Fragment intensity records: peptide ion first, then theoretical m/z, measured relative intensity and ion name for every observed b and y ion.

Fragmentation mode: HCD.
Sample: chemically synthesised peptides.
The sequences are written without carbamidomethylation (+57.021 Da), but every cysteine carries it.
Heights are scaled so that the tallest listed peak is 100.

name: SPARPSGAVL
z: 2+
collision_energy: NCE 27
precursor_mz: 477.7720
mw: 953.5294
ms2:
  - [132.1019, 29, "y1"]
  - [185.0921, 3, "b2"]
  - [231.1703, 13, "y2"]
  - [362.6905, 32, "b8^2"]
  - [412.2303, 39, "b4"]
  - [434.2560, 4, "y9^2"]
  - [543.3137, 3, "y6"]
  - [653.3365, 4, "b7"]
  - [699.4148, 2, "y7"]
  - [724.3737, 100, "b8"]
  - [770.4519, 6, "y8"]
  - [823.4421, 55, "b9"]

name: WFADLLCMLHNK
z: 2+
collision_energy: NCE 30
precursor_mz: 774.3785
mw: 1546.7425
ms2:
  - [147.1128, 3, "y1"]
  - [261.1557, 15, "y2"]
  - [334.1550, 38, "b2"]
  - [398.2146, 37, "y3"]
  - [405.1921, 5, "b3"]
  - [511.2987, 15, "y4"]
  - [520.2191, 15, "b4"]
  - [572.2861, 4, "y9^2"]
  - [607.8046, 12, "y10^2"]
  - [633.3031, 9, "b5"]
  - [642.3392, 19, "y5"]
  - [681.3389, 14, "y11^2"]
  - [802.3698, 57, "y6"]
  - [915.4539, 51, "y7"]
  - [1028.5380, 31, "y8"]
  - [1143.5649, 40, "y9"]
  - [1214.6021, 100, "y10"]
  - [1361.6704, 20, "y11"]

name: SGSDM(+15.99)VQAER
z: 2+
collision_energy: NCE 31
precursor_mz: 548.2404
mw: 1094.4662
ms2:
  - [145.0608, 29, "b2"]
  - [175.1190, 22, "y1"]
  - [232.0928, 15, "b3"]
  - [304.1616, 27, "y2"]
  - [347.1198, 14, "b4"]
  - [375.1987, 71, "y3"]
  - [432.6976, 14, "y7^2"]
  - [476.2137, 23, "y8^2"]
  - [494.1552, 12, "b5"]
  - [503.2572, 100, "y4"]
  - [504.7244, 10, "y9^2"]
  - [593.2236, 8, "b6"]
  - [602.3256, 73, "y5"]
  - [721.2821, 5, "b7"]
  - [749.3610, 36, "y6"]
  - [864.3880, 32, "y7"]
  - [951.4200, 17, "y8"]
  - [1008.4415, 4, "y9"]

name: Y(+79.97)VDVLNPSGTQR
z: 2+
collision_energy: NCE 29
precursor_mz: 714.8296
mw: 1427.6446
ms2:
  - [175.1190, 6, "y1"]
  - [343.1053, 26, "b2"]
  - [380.1908, 1, "y7^2"]
  - [458.1323, 36, "b3"]
  - [461.2467, 2, "y4"]
  - [548.2787, 3, "y5"]
  - [557.2007, 15, "b4"]
  - [645.3315, 100, "y6"]
  - [670.2848, 6, "b5"]
  - [759.3744, 57, "y7"]
  - [784.3277, 2, "b6"]
  - [872.4584, 55, "y8"]
  - [971.5269, 10, "y9"]
  - [1086.5538, 16, "y10"]

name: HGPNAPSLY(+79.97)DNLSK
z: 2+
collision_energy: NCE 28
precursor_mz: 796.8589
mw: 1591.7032
ms2:
  - [147.1128, 20, "y1"]
  - [195.0876, 48, "b2"]
  - [234.1448, 36, "y2"]
  - [347.2289, 5, "y3"]
  - [406.1833, 8, "b4"]
  - [461.2718, 27, "y4"]
  - [477.2205, 57, "b5"]
  - [680.2901, 18, "b12^2"]
  - [699.8187, 30, "y12^2"]
  - [728.3294, 40, "y13^2"]
  - [774.3893, 18, "b8"]
  - [1017.4189, 7, "b9"]
  - [1116.4973, 100, "y9"]
  - [1132.4459, 20, "b10"]
  - [1187.5344, 20, "y10"]
  - [1246.4889, 25, "b11"]
  - [1359.5729, 19, "b12"]
  - [1398.6301, 39, "y12"]
  - [1455.6516, 9, "y13"]

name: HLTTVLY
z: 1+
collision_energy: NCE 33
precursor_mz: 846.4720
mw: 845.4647
ms2:
  - [182.0812, 5, "y1"]
  - [251.1503, 100, "b2"]
  - [295.1652, 20, "y2"]
  - [352.1979, 16, "b3"]
  - [453.2456, 17, "b4"]
  - [552.3140, 26, "b5"]

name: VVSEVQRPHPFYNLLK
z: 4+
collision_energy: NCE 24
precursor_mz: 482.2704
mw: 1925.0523
ms2:
  - [147.1128, 2, "y1"]
  - [199.1441, 6, "b2"]
  - [447.7578, 9, "y7^2"]
  - [448.2534, 4, "b8^2"]
  - [504.6209, 1, "y12^3"]
  - [516.7829, 1, "b9^2"]
  - [576.6458, 100, "y14^3"]
  - [609.6686, 41, "y15^3"]
  - [706.8935, 1, "y11^2"]
  - [756.4277, 3, "y12^2"]
  - [820.9490, 1, "y13^2"]
  - [864.4650, 2, "y14^2"]
  - [894.5084, 1, "y7"]